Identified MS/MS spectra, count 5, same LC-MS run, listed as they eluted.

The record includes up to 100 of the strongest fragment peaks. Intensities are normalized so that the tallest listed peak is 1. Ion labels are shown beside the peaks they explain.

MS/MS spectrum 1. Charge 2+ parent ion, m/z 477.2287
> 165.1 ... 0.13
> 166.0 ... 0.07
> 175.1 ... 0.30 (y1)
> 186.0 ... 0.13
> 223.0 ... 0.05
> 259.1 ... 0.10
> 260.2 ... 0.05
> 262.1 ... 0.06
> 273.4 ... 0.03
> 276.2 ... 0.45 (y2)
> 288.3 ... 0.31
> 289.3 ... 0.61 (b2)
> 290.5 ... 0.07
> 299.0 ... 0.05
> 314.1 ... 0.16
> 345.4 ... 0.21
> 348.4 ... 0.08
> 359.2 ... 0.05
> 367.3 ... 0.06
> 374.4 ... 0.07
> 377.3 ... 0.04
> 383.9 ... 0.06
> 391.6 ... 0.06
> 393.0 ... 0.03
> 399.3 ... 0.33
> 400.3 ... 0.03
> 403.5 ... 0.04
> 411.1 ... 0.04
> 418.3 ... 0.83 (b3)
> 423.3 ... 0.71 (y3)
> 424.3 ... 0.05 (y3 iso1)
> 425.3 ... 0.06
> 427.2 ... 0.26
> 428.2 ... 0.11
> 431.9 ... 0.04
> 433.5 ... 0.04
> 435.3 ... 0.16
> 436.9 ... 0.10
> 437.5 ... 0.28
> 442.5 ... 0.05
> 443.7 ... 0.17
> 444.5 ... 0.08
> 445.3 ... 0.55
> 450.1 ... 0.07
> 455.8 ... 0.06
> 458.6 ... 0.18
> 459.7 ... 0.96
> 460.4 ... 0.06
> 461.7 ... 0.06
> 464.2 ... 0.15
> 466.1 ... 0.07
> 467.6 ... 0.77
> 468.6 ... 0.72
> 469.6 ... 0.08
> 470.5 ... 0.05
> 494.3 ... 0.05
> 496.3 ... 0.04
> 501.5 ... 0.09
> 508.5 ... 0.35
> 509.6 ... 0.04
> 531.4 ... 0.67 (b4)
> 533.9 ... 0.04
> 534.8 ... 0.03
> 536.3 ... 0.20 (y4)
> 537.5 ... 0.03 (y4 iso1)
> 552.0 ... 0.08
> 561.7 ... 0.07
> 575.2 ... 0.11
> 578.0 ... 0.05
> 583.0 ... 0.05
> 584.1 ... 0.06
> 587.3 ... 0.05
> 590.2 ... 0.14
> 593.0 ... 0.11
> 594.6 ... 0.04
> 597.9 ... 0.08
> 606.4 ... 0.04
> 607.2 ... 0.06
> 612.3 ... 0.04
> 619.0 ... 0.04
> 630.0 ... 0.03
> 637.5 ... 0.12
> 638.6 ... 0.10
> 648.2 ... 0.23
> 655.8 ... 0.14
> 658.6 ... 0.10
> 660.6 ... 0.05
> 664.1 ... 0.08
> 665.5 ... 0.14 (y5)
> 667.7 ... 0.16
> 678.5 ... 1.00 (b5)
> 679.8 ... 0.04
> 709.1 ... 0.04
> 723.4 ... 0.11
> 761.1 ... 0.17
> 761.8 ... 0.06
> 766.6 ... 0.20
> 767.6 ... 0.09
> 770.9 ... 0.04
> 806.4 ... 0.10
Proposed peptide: NC[+71.0371]ELFTR, 90%
Taxon: Homo sapiens

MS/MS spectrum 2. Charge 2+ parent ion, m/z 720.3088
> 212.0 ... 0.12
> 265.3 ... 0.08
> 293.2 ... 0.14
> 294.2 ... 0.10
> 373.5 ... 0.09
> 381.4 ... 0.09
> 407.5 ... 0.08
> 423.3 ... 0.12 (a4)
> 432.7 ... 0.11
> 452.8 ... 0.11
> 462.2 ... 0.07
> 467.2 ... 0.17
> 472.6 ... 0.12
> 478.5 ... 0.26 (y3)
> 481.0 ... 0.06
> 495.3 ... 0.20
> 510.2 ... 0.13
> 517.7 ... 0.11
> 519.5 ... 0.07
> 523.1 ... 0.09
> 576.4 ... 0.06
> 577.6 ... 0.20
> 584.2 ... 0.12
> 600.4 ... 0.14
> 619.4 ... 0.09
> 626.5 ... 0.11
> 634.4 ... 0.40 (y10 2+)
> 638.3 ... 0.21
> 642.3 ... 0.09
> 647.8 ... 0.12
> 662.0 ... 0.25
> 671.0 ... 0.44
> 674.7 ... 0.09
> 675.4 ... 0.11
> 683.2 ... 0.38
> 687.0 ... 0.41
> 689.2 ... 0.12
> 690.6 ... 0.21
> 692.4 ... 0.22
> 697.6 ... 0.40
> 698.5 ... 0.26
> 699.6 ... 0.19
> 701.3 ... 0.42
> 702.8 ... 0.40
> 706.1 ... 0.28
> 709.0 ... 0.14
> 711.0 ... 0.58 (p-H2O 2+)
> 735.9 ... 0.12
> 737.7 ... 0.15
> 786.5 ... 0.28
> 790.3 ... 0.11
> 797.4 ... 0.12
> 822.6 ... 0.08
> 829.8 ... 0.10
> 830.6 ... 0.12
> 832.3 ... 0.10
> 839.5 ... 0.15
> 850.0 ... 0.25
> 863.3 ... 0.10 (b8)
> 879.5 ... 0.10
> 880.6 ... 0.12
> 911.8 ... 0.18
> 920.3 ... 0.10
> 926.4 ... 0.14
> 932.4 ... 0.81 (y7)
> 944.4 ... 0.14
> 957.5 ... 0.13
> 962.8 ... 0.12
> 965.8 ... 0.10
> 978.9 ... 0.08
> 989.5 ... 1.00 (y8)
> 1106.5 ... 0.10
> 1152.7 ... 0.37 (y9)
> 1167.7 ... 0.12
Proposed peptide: ATDYGPEEVC[+71.0371]ER, 90%
Taxon: Homo sapiens

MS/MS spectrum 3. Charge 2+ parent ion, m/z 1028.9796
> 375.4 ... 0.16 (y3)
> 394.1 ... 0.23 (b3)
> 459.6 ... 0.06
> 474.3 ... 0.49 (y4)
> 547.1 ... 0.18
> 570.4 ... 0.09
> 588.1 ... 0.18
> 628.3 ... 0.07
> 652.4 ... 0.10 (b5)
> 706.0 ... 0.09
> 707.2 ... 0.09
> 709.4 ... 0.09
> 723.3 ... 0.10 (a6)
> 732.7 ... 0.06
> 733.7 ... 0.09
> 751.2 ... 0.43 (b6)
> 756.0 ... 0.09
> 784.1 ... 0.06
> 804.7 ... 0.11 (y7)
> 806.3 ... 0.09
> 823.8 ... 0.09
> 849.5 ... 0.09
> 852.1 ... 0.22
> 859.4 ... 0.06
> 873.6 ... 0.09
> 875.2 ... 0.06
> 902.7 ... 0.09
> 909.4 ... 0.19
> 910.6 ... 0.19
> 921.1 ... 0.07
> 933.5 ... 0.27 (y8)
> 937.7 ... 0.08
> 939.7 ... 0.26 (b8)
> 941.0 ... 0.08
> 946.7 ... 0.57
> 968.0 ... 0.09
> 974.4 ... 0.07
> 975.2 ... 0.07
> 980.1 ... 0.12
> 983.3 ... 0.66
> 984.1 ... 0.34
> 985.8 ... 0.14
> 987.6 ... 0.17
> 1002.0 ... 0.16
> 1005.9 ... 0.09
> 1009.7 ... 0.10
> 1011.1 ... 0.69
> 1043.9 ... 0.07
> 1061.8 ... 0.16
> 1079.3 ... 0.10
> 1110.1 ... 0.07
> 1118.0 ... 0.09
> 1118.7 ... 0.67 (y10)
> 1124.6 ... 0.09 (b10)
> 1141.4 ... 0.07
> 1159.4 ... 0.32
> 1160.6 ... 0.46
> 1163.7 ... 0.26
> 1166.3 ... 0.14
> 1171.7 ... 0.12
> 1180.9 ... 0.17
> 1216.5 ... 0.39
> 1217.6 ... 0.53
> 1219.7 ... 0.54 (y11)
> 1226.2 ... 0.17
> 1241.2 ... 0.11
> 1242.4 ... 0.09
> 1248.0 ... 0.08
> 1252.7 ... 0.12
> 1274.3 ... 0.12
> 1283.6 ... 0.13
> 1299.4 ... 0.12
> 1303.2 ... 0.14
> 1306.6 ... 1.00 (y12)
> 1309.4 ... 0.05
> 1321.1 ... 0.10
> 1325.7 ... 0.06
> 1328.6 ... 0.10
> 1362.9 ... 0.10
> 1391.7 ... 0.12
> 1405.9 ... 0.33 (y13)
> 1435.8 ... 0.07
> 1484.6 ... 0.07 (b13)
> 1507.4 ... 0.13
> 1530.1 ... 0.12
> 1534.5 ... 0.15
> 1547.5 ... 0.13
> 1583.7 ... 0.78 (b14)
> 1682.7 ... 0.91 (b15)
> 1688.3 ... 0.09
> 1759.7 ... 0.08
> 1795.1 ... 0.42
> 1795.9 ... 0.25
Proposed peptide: M[+15.9949]FVEEVSTGQEC[+71.0371]GVVLDK, 90%
Taxon: Homo sapiens

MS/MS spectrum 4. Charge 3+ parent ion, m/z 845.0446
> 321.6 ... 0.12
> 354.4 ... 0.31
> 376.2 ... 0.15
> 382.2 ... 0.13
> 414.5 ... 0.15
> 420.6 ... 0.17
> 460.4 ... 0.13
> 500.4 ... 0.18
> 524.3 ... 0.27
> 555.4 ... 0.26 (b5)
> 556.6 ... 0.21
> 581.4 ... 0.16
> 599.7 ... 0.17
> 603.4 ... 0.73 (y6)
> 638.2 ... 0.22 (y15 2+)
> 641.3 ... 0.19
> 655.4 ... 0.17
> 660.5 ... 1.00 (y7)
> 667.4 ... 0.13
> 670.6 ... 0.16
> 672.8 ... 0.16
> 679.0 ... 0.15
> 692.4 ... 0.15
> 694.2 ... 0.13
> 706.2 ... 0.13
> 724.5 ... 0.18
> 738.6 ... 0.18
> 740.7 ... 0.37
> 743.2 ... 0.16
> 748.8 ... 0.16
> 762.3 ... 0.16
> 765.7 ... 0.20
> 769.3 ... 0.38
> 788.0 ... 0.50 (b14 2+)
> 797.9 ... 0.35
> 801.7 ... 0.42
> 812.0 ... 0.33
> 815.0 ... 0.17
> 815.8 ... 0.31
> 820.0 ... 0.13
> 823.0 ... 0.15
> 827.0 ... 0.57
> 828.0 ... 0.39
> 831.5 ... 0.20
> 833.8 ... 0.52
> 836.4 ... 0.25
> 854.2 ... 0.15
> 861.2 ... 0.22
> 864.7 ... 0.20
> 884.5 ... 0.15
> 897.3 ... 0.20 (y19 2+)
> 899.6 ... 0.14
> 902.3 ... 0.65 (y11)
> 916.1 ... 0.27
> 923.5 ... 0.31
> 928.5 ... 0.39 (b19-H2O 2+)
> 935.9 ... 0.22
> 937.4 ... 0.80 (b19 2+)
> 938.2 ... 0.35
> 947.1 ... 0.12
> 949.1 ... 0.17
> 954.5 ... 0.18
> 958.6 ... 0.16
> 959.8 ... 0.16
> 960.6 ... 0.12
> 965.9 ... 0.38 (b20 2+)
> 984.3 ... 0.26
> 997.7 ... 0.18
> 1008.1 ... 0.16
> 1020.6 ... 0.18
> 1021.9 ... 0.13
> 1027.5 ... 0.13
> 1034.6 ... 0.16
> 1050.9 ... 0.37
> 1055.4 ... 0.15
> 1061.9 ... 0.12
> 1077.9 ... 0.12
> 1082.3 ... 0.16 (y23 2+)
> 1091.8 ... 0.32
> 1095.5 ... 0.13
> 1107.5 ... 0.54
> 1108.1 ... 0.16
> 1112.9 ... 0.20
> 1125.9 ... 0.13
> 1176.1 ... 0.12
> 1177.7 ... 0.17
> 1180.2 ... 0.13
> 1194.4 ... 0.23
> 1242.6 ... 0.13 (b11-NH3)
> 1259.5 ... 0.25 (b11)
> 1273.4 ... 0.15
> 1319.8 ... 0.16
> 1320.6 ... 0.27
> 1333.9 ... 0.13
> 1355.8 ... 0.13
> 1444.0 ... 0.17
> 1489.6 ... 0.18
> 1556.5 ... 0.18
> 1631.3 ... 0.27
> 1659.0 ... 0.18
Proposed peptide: LQEALDAEM[+15.9949]LEDEAGGGGAGPGGAC[+71.0371]K, 90%
Taxon: Homo sapiens

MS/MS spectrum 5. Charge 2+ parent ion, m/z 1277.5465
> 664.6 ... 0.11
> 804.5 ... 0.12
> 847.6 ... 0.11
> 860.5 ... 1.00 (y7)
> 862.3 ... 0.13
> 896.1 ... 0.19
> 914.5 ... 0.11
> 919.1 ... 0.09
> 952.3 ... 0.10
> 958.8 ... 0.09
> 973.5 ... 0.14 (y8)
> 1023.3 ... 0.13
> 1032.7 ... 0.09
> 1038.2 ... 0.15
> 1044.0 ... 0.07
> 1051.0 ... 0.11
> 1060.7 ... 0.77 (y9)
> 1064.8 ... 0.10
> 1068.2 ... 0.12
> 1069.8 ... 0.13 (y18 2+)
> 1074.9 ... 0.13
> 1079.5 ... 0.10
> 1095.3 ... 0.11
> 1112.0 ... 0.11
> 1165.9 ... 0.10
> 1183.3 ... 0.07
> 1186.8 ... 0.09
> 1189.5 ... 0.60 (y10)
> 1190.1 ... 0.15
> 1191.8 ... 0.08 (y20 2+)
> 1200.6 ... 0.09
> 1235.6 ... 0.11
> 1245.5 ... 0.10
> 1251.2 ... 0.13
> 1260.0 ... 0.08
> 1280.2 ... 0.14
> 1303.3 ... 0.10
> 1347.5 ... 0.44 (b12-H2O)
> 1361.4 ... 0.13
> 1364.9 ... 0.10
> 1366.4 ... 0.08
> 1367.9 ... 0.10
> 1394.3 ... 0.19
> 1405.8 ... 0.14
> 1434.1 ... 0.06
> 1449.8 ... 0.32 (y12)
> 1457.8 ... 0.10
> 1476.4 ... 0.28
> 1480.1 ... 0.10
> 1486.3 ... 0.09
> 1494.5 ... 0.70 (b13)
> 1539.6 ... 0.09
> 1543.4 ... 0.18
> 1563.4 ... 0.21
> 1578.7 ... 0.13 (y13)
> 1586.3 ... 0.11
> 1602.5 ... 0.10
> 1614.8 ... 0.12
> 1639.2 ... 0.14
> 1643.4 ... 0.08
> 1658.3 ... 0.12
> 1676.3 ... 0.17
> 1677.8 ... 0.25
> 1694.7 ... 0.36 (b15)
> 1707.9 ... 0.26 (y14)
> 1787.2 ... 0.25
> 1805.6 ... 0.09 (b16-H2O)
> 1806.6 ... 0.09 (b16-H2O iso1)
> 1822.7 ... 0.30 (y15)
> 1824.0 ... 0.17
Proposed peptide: ATEDGEEDEEM[Oxidation]IESIENLEDLK, 99%
Explained intensity: 44%; Taxon: Homo sapiens; Order taken from the database: A1-T2, E3-D4, G5-E7, M11-I12, E16-K22

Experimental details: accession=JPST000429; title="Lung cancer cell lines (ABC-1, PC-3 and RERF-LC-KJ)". The specimen is from Homo sapiens. Sample details: strain: PC-3; material: cells; health: lung adenocarcinoma. enzyme=trypsin. Acquisition: CID on LTQ Orbitrap. Fragment m/z values are accurate only to about 0.5.